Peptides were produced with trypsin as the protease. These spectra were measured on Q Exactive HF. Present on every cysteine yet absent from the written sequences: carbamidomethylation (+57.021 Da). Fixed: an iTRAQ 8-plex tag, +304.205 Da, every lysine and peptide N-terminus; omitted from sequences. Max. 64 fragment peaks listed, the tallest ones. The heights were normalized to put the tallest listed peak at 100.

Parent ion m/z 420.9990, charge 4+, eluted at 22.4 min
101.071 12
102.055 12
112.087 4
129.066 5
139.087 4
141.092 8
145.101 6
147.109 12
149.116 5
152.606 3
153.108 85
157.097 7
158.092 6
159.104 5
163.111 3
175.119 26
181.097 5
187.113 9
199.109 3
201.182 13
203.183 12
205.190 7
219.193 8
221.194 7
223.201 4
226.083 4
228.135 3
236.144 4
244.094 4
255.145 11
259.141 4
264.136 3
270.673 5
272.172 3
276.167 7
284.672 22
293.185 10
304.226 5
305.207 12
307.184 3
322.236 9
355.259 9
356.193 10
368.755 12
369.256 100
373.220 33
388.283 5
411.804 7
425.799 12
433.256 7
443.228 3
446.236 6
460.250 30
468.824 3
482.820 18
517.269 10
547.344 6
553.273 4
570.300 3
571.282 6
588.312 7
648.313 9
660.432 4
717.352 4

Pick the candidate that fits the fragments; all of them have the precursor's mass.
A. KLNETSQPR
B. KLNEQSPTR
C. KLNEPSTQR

The answer is B.

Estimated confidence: 99%
Peak identities: 101.07 = imm Q, 102.06 = imm E, 112.09 = imm R-NH3, 158.09 = y1-NH3, 175.12 = y1, 181.10 = int PT-H2O, 187.11 = y3²⁺, 199.11 = int PT, 226.08 = int NE-H2O, 228.14 = int LN, 244.09 = int NE, 259.14 = y2-NH3, 276.17 = y2, 356.19 = y3-NH3, 369.26 = b1²⁺, 373.22 = y3, 425.80 = b2²⁺, 443.23 = y4-NH3, 460.25 = y4, 482.82 = b3²⁺, 547.34 = b4²⁺, 570.30 = y5-H2O, 571.28 = y5-NH3, 588.31 = y5, 717.35 = y6